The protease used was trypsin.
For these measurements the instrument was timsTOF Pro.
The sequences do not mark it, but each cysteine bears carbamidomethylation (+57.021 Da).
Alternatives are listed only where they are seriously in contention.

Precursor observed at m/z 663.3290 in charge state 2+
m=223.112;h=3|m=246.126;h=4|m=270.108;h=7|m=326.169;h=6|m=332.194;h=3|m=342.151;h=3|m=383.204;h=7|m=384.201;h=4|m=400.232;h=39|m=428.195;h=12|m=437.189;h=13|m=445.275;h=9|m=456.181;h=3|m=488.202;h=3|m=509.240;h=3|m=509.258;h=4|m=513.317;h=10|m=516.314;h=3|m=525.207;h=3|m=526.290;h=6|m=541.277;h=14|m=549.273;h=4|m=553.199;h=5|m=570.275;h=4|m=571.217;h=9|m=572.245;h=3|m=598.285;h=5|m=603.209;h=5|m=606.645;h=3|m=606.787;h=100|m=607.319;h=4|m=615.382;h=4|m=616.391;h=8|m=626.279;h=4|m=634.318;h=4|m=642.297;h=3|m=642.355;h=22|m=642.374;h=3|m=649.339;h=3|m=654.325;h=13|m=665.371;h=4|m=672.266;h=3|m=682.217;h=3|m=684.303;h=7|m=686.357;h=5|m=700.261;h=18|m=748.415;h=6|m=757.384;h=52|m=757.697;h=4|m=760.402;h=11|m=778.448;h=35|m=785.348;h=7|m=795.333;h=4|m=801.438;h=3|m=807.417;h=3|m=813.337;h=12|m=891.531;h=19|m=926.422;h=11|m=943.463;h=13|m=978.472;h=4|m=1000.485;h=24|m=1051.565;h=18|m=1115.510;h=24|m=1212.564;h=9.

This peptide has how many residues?
Residues: 12.

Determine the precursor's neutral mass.
1324.643 Da, calculated as (m/z − 1.00728) × 2.

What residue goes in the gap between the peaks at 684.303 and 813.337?
Subtraction gives 129.034, which matches the residue mass of glutamate (E) (129.043).

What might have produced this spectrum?
LPDGWDEIPGAR
Est. probability: 0.99

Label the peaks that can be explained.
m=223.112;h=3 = ?|m=246.126;h=4 = ?|m=270.108;h=7 = internal PDG|m=326.169;h=6 = b3|m=332.194;h=3 = ?|m=342.151;h=3 = ?|m=383.204;h=7 = y4-NH3|m=384.201;h=4 = ?|m=400.232;h=39 = y4|m=428.195;h=12 = ?|m=437.189;h=13 = ?|m=445.275;h=9 = ?|m=456.181;h=3 = ?|m=488.202;h=3 = ?|m=509.240;h=3 = ?|m=509.258;h=4 = ?|m=513.317;h=10 = y5|m=516.314;h=3 = ?|m=525.207;h=3 = ?|m=526.290;h=6 = ?|m=541.277;h=14 = ?|m=549.273;h=4 = ?|m=553.199;h=5 = ?|m=570.275;h=4 = ?|m=571.217;h=9 = internal PDGWD|m=572.245;h=3 = ?|m=598.285;h=5 = ?|m=603.209;h=5 = ?|m=606.645;h=3 = ?|m=606.787;h=100 = y11(2+)|m=607.319;h=4 = ?|m=615.382;h=4 = ?|m=616.391;h=8 = ?|m=626.279;h=4 = ?|m=634.318;h=4 = ?|m=642.297;h=3 = ?|m=642.355;h=22 = y6|m=642.374;h=3 = ?|m=649.339;h=3 = ?|m=654.325;h=13 = precursor-H2O(2+)|m=665.371;h=4 = ?|m=672.266;h=3 = ?|m=682.217;h=3 = ?|m=684.303;h=7 = b6|m=686.357;h=5 = ?|m=700.261;h=18 = internal PDGWDE|m=748.415;h=6 = ?|m=757.384;h=52 = y7|m=757.697;h=4 = ?|m=760.402;h=11 = ?|m=778.448;h=35 = ?|m=785.348;h=7 = a7|m=795.333;h=4 = b7-H2O|m=801.438;h=3 = ?|m=807.417;h=3 = ?|m=813.337;h=12 = b7|m=891.531;h=19 = ?|m=926.422;h=11 = b8|m=943.463;h=13 = y8|m=978.472;h=4 = ?|m=1000.485;h=24 = y9|m=1051.565;h=18 = ?|m=1115.510;h=24 = y10|m=1212.564;h=9 = y11.

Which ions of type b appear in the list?
b3, b6, b7 and b8.

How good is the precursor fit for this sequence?
The theoretical value, m/z 663.3279, yields a relative error of +1.7 ppm.

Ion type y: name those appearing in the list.
y4, y5, y6, y7, y8, y9, y10 and y11.